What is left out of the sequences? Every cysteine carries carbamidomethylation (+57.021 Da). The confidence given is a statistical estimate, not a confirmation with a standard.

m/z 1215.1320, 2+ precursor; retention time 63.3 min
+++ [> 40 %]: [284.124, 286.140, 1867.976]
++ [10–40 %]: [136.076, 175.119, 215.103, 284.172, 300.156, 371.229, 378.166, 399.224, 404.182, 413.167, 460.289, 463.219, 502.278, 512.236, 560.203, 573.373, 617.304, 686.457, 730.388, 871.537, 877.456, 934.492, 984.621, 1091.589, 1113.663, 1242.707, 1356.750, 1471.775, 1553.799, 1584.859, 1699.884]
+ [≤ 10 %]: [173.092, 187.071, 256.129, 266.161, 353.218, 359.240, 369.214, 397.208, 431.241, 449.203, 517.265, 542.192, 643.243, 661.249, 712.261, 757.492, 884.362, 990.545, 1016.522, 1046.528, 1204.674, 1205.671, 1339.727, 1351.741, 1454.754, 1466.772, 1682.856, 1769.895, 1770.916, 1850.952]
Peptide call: VDALYPADIDNEELNALLTAIR
Certainty: confident, 99%
Alternative assignments: none
Modified residues: none
Chemical formula: C107H173N27O37
Matched intensity: 72%
Cleavages seen: 19 of 21
Order not shown by the fragments: V1-D2, A20-I21
Marked peaks: 136.076 = imm Y | 173.092 = internal TA | 175.119 = y1 | 187.071 = internal DA | 215.103 = b2 | 284.124 = internal PAD | 286.140 = b3 | 300.156 = internal DAL | 359.240 = y3 | 371.229 = a4 | 397.208 = internal PADI | 399.224 = b4 | 460.289 = y4 | 463.219 = internal DALY | 512.236 = internal PADID | 573.373 = y5 | 686.457 = y6 | 757.492 = y7 | 871.537 = y8 | 877.456 = y16-NH3²⁺ | 934.492 = y17²⁺ | 984.621 = y9 | 1113.663 = y10 | 1242.707 = y11 | 1339.727 = y12-NH3 | 1356.750 = y12 | 1454.754 = y13-NH3 | 1471.775 = y13 | 1584.859 = y14 | 1682.856 = y15-NH3 | 1699.884 = y15 | 1770.916 = y16 | 1850.952 = y17-NH3 | 1867.976 = y17

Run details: Sample source (organism): Prevotella intermedia ATCC 25611 = DSM 20706. Recorded for this sample: strain: ATCC 25611. Digest: trypsin. MS instrument: Orbitrap Fusion Lumos.